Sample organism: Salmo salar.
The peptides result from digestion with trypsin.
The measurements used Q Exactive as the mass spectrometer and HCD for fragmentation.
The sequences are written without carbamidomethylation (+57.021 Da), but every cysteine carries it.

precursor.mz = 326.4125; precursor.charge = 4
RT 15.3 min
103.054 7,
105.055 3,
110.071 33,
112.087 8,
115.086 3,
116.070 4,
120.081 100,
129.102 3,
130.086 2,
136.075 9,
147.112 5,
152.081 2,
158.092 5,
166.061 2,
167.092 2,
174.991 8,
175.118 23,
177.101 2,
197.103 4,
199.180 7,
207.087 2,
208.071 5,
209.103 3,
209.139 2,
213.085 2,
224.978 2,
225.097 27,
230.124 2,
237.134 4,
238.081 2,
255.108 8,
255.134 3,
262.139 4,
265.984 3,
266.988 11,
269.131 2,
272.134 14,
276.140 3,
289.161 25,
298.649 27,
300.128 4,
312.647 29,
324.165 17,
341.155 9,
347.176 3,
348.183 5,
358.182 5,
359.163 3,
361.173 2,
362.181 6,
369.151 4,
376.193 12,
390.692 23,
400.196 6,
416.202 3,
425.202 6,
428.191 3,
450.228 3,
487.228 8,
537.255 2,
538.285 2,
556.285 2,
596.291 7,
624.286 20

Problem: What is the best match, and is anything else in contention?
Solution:
1. SHVYHVGFSNR	99%

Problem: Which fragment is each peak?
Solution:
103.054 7 [?],
105.055 3 [?],
110.071 33 [imm. H],
112.087 8 [imm. R-NH3],
115.086 3 [?],
116.070 4 [?],
120.081 100 [imm. F],
129.102 3 [?],
130.086 2 [?],
136.075 9 [imm. Y],
147.112 5 [?],
152.081 2 [?],
158.092 5 [y1-NH3],
166.061 2 [?],
167.092 2 [?],
174.991 8 [?],
175.118 23 [y1],
177.101 2 [?],
197.103 4 [a2],
199.180 7 [?],
207.087 2 [b2-H2O],
208.071 5 [?],
209.103 3 [?],
209.139 2 [int. HV-CO],
213.085 2 [?],
224.978 2 [?],
225.097 27 [b2],
230.124 2 [?],
237.134 4 [int. HV],
238.081 2 [?],
255.108 8 [?],
255.134 3 [?],
262.139 4 [?],
265.984 3 [?],
266.988 11 [?],
269.131 2 [?],
272.134 14 [y2-NH3],
276.140 3 [?],
289.161 25 [y2],
298.649 27 [?],
300.128 4 [?],
312.647 29 [b5++],
324.165 17 [b3],
341.155 9 [?],
347.176 3 [?],
348.183 5 [?],
358.182 5 [y3-H2O],
359.163 3 [y3-NH3],
361.173 2 [?],
362.181 6 [b6++],
369.151 4 [?],
376.193 12 [y3],
390.692 23 [b7++],
400.196 6 [y7-NH3++],
416.202 3 [?],
425.202 6 [?],
428.191 3 [?],
450.228 3 [?],
487.228 8 [b4],
537.255 2 [int. HVYH],
538.285 2 [?],
556.285 2 [?],
596.291 7 [a5],
624.286 20 [b5]

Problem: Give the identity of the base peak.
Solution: m/z 120.081, ion imm. F, the immonium ion of phenylalanine.

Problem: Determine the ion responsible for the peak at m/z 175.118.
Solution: Ion y1 is the peak at m/z 175.118: the last residue (R), charge 1+.

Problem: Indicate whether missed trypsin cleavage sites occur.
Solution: Missed cleavages: none.